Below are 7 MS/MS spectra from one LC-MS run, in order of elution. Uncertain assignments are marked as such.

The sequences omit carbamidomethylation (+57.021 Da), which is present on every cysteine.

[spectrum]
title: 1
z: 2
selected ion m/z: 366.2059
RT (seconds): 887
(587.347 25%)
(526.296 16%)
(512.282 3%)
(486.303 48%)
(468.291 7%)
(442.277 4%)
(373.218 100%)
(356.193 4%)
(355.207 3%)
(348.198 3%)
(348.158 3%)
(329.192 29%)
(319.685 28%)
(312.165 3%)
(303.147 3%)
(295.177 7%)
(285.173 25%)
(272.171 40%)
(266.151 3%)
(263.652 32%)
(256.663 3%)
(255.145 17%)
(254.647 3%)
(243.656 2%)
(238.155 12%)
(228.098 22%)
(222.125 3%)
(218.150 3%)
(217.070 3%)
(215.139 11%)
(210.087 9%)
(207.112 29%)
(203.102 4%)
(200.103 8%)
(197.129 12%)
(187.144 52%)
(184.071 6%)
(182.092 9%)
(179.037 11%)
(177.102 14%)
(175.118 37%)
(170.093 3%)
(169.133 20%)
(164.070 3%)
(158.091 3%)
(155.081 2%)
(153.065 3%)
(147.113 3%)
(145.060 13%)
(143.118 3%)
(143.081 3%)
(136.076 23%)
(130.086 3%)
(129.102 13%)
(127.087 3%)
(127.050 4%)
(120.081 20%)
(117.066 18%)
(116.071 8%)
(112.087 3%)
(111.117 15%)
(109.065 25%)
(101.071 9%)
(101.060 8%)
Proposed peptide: GSTITPR (strong)
Elemental formula: C30H54N10O11
Annotated peaks: 175.118 is y1; 272.171 is y2; 373.218 is y3; 486.303 is y4; 243.656 is y4²⁺; 587.347 is y5; 145.060 is b2; 158.091 is y1-NH3; 255.145 is y2-NH3; 355.207 is y3-H2O; 356.193 is y3-NH3; 468.291 is y4-H2O; 285.173 is y5-H2O²⁺; 127.050 is b2-H2O; 228.098 is b3-H2O; 117.066 is a2; 187.144 is internal TI-CO; 197.129 is internal TI-H2O; 215.139 is internal TI; 112.087 is immonium R-NH3

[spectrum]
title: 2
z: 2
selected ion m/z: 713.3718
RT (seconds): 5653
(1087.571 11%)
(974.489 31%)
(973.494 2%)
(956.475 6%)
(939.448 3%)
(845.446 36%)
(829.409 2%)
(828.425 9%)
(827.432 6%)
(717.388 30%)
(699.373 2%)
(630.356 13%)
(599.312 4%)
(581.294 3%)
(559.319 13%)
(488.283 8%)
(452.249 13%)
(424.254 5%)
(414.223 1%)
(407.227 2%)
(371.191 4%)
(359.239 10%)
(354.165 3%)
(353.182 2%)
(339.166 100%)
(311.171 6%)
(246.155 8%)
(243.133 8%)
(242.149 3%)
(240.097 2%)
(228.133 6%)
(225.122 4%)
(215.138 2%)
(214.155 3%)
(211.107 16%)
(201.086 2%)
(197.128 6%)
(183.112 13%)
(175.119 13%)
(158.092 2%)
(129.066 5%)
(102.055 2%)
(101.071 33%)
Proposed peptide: (pyro)-QVQIASDAAKGAGAR (weak)
Annotated peaks: 175.119 is y1; 246.155 is y2; 211.107 is b2; 339.166 is b3; 452.249 is b4; 158.092 is y1-NH3; 183.112 is a2; 311.171 is a3; 424.254 is a4; 129.066 is internal GA; 214.155 is internal QI-CO; 228.133 is internal VQ; 242.149 is internal QI; 101.071 is immonium Q

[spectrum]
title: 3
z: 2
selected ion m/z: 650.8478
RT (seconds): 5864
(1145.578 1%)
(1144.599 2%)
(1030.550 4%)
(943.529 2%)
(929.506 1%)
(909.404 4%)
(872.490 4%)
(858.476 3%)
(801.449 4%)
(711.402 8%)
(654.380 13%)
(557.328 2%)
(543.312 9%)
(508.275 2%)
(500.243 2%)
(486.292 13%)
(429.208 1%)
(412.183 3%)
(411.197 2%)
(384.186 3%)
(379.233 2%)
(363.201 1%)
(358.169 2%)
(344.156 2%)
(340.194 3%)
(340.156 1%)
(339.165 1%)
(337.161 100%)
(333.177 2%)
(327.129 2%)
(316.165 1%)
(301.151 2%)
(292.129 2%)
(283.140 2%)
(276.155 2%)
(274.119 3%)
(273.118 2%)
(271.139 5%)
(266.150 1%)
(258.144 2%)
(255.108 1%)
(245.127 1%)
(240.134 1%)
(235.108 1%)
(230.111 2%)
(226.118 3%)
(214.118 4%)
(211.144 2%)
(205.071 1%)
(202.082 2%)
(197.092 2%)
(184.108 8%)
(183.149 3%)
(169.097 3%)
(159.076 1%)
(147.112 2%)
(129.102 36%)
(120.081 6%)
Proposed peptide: no confident match

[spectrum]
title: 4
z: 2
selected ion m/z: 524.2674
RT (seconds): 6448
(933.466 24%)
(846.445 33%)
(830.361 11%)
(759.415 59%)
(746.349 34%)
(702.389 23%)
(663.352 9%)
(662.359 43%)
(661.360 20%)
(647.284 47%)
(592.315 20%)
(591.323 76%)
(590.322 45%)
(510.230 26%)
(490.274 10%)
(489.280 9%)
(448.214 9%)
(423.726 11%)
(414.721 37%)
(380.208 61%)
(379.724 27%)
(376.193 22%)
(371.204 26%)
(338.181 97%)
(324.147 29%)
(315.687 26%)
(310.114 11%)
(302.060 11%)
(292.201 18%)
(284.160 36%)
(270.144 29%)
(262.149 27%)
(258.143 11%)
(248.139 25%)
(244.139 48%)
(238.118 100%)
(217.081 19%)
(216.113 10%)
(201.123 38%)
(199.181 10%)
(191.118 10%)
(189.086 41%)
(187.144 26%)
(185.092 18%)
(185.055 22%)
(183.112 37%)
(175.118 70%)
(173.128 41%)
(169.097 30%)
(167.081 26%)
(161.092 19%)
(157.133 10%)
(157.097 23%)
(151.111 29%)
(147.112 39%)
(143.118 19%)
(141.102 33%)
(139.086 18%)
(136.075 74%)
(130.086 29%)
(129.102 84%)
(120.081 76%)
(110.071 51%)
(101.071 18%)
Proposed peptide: TSIVHGDYR (moderate)
Annotated peaks: 175.118 is y1; 338.181 is y2; 510.230 is y4; 647.284 is y5; 324.147 is y5²⁺; 746.349 is y6; 189.086 is b2; 284.160 is b3-H2O; 161.092 is a2; 310.114 is internal HGD; 110.071 is immonium H; 136.075 is immonium Y

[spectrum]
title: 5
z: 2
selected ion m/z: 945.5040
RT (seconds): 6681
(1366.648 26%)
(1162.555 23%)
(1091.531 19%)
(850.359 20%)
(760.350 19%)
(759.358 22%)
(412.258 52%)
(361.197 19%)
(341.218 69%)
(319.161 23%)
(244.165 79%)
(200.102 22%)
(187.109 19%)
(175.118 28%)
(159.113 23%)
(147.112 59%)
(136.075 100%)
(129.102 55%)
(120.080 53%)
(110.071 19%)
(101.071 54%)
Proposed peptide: no peptide assigned

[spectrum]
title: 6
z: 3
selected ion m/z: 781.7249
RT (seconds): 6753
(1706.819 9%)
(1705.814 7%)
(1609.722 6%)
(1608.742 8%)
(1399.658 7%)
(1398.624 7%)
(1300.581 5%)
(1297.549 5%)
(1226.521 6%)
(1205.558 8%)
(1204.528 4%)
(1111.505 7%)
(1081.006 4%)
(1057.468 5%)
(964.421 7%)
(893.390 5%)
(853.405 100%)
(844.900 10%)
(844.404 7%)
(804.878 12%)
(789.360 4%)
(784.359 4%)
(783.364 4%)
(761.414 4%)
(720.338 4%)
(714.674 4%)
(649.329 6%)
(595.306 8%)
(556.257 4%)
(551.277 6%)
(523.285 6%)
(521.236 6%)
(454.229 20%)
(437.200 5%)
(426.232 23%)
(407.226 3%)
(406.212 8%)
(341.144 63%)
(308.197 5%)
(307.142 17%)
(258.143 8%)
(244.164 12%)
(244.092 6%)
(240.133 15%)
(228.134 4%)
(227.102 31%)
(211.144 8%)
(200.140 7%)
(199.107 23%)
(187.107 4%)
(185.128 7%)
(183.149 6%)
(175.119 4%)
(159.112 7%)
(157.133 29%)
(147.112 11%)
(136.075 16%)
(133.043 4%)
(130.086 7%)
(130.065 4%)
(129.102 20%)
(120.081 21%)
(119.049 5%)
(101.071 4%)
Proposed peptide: unassigned

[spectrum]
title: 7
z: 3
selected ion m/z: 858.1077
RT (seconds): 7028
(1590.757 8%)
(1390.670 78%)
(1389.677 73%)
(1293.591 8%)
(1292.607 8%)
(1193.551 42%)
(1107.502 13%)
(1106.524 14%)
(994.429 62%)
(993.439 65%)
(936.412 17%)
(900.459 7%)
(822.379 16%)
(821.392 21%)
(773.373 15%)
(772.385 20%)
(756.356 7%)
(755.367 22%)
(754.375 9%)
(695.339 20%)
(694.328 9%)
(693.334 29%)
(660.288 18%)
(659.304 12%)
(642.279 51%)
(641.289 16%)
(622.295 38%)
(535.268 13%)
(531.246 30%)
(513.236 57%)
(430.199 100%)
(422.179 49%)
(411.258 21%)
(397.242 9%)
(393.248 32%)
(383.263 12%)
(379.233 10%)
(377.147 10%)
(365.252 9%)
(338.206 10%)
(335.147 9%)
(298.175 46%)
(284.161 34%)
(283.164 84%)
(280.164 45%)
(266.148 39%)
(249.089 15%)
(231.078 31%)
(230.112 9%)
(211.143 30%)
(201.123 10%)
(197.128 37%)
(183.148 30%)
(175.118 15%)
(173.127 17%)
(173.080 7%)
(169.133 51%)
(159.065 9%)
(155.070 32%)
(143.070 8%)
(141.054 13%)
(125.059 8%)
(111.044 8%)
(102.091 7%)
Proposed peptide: no reliable match

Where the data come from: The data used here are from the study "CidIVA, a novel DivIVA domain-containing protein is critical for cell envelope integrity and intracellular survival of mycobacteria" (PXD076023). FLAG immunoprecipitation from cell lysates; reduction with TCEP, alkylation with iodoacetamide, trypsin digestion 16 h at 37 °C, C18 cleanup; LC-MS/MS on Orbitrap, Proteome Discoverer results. Recorded for this sample: organism: Mycobacterium smegmatis; material: cell lysate immunoprecipitate; treatment: anti-FLAG pull-down; time: 12 h growth. The peptides come from proteins digested with trypsin. Recorded with HCD fragmentation (instrument: orbitrap).